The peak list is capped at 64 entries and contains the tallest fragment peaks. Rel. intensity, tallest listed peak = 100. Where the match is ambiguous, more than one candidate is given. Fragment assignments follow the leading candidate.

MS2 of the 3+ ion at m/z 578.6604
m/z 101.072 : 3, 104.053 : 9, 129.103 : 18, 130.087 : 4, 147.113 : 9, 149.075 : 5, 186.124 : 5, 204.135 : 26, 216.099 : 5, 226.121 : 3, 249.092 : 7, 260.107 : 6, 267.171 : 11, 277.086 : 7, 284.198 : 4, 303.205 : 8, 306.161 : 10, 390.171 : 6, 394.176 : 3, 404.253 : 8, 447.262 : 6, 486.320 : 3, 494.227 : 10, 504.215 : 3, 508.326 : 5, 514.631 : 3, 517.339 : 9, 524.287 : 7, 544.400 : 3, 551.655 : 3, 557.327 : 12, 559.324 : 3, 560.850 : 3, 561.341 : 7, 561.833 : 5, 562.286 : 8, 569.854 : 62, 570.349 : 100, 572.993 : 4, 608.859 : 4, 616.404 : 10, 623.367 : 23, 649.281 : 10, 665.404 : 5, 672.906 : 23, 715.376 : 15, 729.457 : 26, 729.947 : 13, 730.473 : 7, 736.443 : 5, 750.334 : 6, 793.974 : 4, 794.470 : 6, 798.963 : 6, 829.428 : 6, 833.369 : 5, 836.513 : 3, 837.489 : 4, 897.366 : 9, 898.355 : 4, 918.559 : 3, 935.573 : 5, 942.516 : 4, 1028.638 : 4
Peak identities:
147.11  y(1)
544.40  y(4)
508.33  y(8)(2+)
623.37  y(10)(2+)
672.91  y(11)(2+)
729.46  y(12)(2+)
793.97  y(13)(2+)
277.09  b(2)
390.17  b(3)
129.10  y(1)-H2O
130.09  y(1)-NH3
249.09  a(2)
557.33  precursor-CH4SO(3+)
572.99  precursor-NH3(3+)
104.05  immonium M
794.47  y(13)(2+) iso1
First choice: M[+15.9949]ELVTESRLDKLRK (confidence 99%)
Matched intensity: 26%; Bond coverage: 7 of 13; Precursor neutral mass: 1732.959 Da; Residues whose order the peaks leave open: T5-E6, S7-D10, K11-R13
Probable co-eluting peptide: QGNKLVLTVGK/2 at m/z 578.86, with y(2) 204.14, y(3) 303.21, y(4) 404.25, y(5) 517.34, y(6) 616.40

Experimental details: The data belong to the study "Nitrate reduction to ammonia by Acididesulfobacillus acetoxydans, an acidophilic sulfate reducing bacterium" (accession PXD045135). The specimen is from Acididesulfobacillus acetoxydans. The sample: strain: DSM 29876; material: cells; medium: anoxic basal medium with glycerol and yeast extract; time: mid-exponential phase; treatment: sulfate as electron acceptor (20 mM sulfate). Enzyme: trypsin. Data were collected with HCD fragmentation on Orbitrap Exploris 480.